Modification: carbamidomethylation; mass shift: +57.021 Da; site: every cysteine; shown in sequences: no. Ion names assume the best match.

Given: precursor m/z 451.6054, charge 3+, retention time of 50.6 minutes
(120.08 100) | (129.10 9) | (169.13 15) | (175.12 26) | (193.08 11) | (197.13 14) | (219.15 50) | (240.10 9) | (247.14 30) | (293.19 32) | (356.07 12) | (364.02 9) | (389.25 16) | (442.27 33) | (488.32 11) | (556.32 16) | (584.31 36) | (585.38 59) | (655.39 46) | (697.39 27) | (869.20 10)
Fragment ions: 175.12 (y1 +R) | 389.25 (y3 +IT) | 488.32 (y4 +V) | 293.19 (y5^2 +P) | 584.31 (b5) | 697.39 (b6 +L) | 556.32 (a5)
Interpretation: IRADQLAPVITR
How sure: near certain, 99%
Runners-up: none
Neutral mass: 1351.794 Da
Order not fixed by the main ion series: I1-Q5, I10-T11

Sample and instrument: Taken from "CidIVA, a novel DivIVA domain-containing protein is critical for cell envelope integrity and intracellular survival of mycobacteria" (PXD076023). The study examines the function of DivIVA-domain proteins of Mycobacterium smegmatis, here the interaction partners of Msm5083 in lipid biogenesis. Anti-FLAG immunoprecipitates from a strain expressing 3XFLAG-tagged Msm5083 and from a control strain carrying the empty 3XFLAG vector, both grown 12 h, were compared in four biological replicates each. Experimental condition: organism: Mycobacterium smegmatis; material: cell lysate immunoprecipitate; treatment: anti-FLAG pull-down; time: 12 h growth. Protein cleavage by trypsin. Note that the data were acquired on orbitrap with HCD fragmentation.